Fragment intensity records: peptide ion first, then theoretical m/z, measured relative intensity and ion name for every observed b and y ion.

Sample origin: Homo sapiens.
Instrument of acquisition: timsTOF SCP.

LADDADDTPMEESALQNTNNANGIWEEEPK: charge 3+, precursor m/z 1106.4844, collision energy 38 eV
[817.373, 100] "y6"; [1303.500, 76] "b12"; [817.321, 65] "b8"; [631.293, 11] "y5"; [373.208, 10] "y3"

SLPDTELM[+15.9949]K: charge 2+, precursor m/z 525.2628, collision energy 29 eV
[849.402, 100] "y7"; [637.323, 92] "y5"; [752.349, 89] "y6"; [536.275, 79] "y4"; [294.148, 57] "y2"; [407.232, 50] "y3"

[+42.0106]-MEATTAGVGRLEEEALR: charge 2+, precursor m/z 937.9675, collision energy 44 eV
[359.240, 100] "y3"; [374.138, 79] "b3"; [1258.610, 76] "b12"; [488.283, 43] "y4"; [1016.483, 23] "b10"